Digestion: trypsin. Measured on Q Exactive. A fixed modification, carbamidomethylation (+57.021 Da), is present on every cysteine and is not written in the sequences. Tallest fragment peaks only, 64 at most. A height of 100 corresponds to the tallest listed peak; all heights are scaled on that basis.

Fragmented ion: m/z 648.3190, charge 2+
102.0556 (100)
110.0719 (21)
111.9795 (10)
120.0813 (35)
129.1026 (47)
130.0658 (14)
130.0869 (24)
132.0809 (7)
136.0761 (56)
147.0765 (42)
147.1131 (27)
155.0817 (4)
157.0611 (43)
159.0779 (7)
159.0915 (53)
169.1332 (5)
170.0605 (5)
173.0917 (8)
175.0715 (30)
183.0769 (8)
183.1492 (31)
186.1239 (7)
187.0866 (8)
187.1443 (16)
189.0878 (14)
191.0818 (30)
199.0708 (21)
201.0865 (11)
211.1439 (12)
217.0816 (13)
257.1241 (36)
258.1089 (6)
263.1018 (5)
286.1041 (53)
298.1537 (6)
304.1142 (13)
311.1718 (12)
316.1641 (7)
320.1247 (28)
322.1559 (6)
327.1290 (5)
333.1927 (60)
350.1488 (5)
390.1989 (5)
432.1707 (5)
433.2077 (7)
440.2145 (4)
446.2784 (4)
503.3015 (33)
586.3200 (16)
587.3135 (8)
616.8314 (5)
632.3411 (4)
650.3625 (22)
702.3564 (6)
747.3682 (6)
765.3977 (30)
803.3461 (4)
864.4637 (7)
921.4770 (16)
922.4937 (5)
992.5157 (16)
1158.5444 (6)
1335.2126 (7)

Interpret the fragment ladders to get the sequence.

For the precursor at m/z 648.3190 in charge state 2+, the neutral mass is 1294.623 Da.

y ladder, read from the C-terminal end, beginning with water plus a proton (19.018):
y1 147.1131: +128.0953 = K
y2 333.1927: +186.0796 = W
y3 446.2784: +113.0857 = L/I
y4 503.3015: +57.0231 = G
y5 650.3625: +147.0610 = F
y6 765.3977: +115.0352 = D
y7 864.4637: +99.0660 = V
y8 921.4770: +57.0133 = G
y9 992.5157: +71.0387 = A
Last y ion to whole peptide (MH+): 303.12 = a gap, not read here

Take a proton (1.007) as the start and read the b series from the N-terminus:
b2 175.0715: +174.0642 = possibly S + S
b3 304.1142: +129.0427 = E
b(n) 432.1707: +128.0565 = a gap (could be Q, or A + G, in either order)

Combined: {174.0642}EAGVDFGLWK. These steps give only the mass of each gap. Leu and Ile weigh the same, so both are written L.

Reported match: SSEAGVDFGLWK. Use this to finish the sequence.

174.0642 = SS (calculated 174.064)
Peptide mass: 1294.619 Da (calculated).

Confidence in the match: almost certain, 99%
Identified fragments: 102.0556 [imm(E)], 333.1927 [y2], 286.1041 [b3-18], 159.0915 [imm(W)], 129.1026 [y1-18], 157.0611 [b2-18], 147.0765 [a2], 120.0813 [imm(F)], 503.3015 [y4], 175.0715 [b2], 765.3977 [y6], 320.1247 [int. DFG], 147.1131 [y1], 130.0869 [y1-17], 650.3625 [y5], 199.0708 [int. SE-18], 992.5157 [y9], 921.4770 [y8], 189.0878 [int. SE-28], 217.0816 [int. SE], 304.1142 [b3], 201.0865 [int. EA], 183.0769 [int. EA-18], 173.0917 [int. EA-28], 433.2077 [int. DFGL], 864.4637 [y7], 316.1641 [y2-17], 258.1089 [int. EAG], 747.3682 [y6-18], 263.1018 [int. DF], 432.1707 [b5], 446.2784 [y3]